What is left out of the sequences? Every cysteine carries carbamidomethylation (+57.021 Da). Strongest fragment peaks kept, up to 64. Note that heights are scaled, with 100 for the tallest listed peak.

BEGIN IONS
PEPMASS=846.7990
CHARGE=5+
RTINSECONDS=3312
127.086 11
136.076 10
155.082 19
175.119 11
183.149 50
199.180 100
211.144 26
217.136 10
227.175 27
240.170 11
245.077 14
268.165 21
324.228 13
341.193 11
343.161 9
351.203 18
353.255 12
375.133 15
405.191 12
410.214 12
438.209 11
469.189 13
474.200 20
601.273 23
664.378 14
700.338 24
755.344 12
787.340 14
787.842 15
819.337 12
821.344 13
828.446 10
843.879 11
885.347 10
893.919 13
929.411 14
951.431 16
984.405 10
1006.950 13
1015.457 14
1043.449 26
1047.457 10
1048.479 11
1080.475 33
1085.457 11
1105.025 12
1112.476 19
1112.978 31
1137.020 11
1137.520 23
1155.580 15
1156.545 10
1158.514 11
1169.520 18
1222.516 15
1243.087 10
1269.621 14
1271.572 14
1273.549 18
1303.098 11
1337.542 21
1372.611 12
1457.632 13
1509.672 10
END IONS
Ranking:
* IIGATAHYVNDNLDEGPIIMQDVIHVDHTYTAEDM(+15.99)M(+15.99)R (90%)
Elemental formula: C181H281N49O62S3
Mass error: +1.9 ppm
Matched intensity: 46%
Protein match: Formyltetrahydrofolate deformylase (purU, P37051)
Residues: 212-248
Measured neutral mass: 4228.959 Da
Fragment assignments:
136.076 → imm Y
175.119 → y1
199.180 → a2
227.175 → b2
268.165 → internal GPI
324.228 → internal PII
343.161 → internal DNL
375.133 → internal MQD
405.191 → y3-64
469.189 → y3
474.200 → internal MQDV
664.378 → b7
787.340 → y13-64^2+
787.842 → y13-64^2+ 13C
819.337 → y13^2+
821.344 → y7-64
885.347 → y7
984.405 → y8-64
1080.475 → y18-64^2+
1085.457 → y9-64
1112.476 → y18^2+
1112.978 → y18^2+ 13C
1155.580 → b11
1222.516 → y10-64
1269.621 → b12
1337.542 → y11-64

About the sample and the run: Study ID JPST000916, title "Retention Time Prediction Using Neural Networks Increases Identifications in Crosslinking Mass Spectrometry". The sample was taken from Escherichia coli. Sample details: material: Fanconi anaemia monoubiquitin ligase complex; extract: SCX fractionation; fraction: SCX 17. Digestion enzyme: trypsin. Instrument = Q Exactive.